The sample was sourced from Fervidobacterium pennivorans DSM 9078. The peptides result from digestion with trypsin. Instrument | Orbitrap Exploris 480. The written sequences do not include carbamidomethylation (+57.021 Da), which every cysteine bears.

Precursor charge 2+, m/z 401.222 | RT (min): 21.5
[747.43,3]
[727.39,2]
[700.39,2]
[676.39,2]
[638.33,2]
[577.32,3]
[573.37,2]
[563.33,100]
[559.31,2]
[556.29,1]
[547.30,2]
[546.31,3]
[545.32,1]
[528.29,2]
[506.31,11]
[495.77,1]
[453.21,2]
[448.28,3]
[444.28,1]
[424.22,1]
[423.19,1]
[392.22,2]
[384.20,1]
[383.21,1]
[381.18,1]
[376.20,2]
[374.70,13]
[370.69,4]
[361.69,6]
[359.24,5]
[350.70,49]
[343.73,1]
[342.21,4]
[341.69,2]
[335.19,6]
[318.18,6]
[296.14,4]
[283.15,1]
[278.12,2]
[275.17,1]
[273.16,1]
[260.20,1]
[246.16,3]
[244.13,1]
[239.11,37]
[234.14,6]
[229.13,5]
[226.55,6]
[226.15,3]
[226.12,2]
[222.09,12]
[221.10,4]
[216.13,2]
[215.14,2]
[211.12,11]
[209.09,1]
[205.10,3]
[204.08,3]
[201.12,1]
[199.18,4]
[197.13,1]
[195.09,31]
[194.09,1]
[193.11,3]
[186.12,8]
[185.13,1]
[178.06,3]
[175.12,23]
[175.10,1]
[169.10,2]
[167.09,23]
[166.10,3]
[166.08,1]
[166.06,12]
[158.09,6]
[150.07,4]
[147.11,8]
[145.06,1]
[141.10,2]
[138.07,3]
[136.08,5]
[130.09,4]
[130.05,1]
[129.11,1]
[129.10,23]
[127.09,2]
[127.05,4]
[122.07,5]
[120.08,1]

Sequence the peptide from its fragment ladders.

At charge 2+, a precursor m/z of 401.222 gives a neutral mass of 800.429 Da.

y series read C-terminus first; origin at water plus a proton (19.018):
y1 175.12: +156.10 = R
y2 246.16: +71.04 = A
y3 359.24: +113.08 = L/I
y4 506.31: +147.07 = F
y5 563.33: +57.02 = G
y6 700.39: +137.06 = H
MH+ - last y ion: 101.05 = T

With a proton (1.007) as the starting point, the b ladder from the N-terminus reads:
b2 239.11: +238.10 = a gap that could be H + T
b3 296.14: +57.03 = G
b5 556.29: +260.15 = a gap that could be F + L/I
End of the b ladder to MH+ - H2O: 227.14 = a gap that could be A + R, or L/I + N, or Q + V

The matched sequence, THGFLAR, has a theoretical mass of 800.429 Da. The mass differences alone cannot distinguish L from I.

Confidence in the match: almost certain
Peak assignments: 120.08 [F immonium] | 129.11 [R immonium] | 158.09 [y1-NH3] | 167.09 [internal-HG-CO] | 175.12 [y1] | 185.13 [internal-LA] | 195.09 [internal-HG] | 205.10 [internal-GF] | 211.12 [a2] | 221.10 [b2-H2O] | 229.13 [y2-NH3] | 239.11 [b2] | 246.16 [y2] | 278.12 [b3-H2O] | 296.14 [b3] | 318.18 [internal-GFL] | 342.21 [y3-NH3] | 350.70 [y6^2+] | 359.24 [y3] | 392.22 [parent-H2O^2+] | 506.31 [y4] | 546.31 [y5-NH3] | 556.29 [b5] | 563.33 [y5] | 700.39 [y6]